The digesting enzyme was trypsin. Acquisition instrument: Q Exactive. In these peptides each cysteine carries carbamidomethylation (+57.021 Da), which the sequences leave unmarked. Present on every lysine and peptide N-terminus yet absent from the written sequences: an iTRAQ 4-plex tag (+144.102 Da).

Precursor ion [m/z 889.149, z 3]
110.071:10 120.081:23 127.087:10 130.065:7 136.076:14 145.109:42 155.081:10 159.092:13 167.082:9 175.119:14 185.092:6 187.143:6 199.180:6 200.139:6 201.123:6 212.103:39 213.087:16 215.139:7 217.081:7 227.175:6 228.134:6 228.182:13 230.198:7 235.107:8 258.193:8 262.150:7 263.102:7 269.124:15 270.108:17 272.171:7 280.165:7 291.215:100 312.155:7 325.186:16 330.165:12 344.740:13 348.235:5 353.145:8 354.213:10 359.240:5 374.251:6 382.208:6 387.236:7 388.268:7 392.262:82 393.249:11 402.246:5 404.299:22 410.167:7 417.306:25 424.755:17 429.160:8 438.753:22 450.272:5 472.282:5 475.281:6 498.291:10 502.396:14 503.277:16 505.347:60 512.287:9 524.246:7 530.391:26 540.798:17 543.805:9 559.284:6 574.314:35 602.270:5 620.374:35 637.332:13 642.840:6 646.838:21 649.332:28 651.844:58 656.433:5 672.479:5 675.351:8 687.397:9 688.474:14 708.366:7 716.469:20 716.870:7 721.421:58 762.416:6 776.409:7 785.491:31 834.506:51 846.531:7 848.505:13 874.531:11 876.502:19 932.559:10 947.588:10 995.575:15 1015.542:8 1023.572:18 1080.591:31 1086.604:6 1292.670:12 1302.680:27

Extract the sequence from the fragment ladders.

Precursor m/z = 889.149, charge = 3+, neutral mass = 2664.425 Da.

y-ion ladder, read starting at the C-terminus, from H2O plus a proton (19.018):
y1 291.215: +272.197 = K(+144.10)
y2 392.262: +101.047 = T
y3 505.347: +113.085 = L/I
y4 620.374: +115.027 = D
y5 721.421: +101.047 = T
y6 834.506: +113.085 = L/I
y7 947.588: +113.082 = L/I
Final y -> MH+: 1717.84 = residues left unassigned

b series, N-terminal end first, starting from the mass of a proton (1.007):
b1 417.306: +416.299 = K(+144.10) with the terminal +144.10
b2 530.391: +113.085 = L/I
b3 716.469: +186.078 = W
b4 876.502: +160.033 = C(+57.02)
b5 1023.572: +147.070 = F
b6 1080.591: +57.019 = G
b8 1292.670: +212.079 = a gap, perhaps D + P

Given the precursor mass, the b ion at 1292.670 and the y ion at 947.588 break bonds that are 426.18 apart: residues left unassigned

Partial sequence: KLWCFG[gap 212.079][gap 426.18]LLTDLTK. L = Leu or Ile.

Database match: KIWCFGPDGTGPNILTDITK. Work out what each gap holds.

The gap of 212.079 is PD, calculated 212.080.
The gap of 426.18 is GTGPN, calculated 426.186.
The peptide's calculated mass is 2664.431 Da.

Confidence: secure, 99%
Peak labels: 291.22 y(1), 392.26 y(2), 505.35 y(3), 620.37 y(4), 721.42 y(5), 834.51 y(6), 947.59 y(7), 687.40 y(12)²⁺, 417.31 b(1), 530.39 b(2), 716.47 b(3), 876.50 b(4), 438.75 b(4)²⁺, 1023.57 b(5), 512.29 b(5)²⁺, 1080.59 b(6), 540.80 b(6)²⁺, 1292.67 b(8), 646.84 b(8)²⁺, 675.35 b(9)²⁺, 374.25 y(2)-H2O, 716.87 b(10)-H2O²⁺, 502.40 a(2), 688.47 a(3), 848.51 a(4), 995.58 a(5), 127.09 internal-GP-CO, 155.08 internal-GP, 185.09 internal-PD-CO, 187.14 internal-LT-CO, 199.18 internal-IL-CO, 200.14 internal-NI-CO, 212.10 internal-PN, 213.09 internal-PD, 215.14 internal-LT, 217.08 internal-TD, 227.18 internal-IL, 228.13 internal-NI, 269.12 internal-GPN, 270.11 internal-GPD, 312.16 internal-LTD-H2O, 325.19 internal-PNI, 330.17 internal-LTD, 382.21 internal-GPNI, 120.08 F immonium, 159.09 W immonium, 145.11 cleaved tag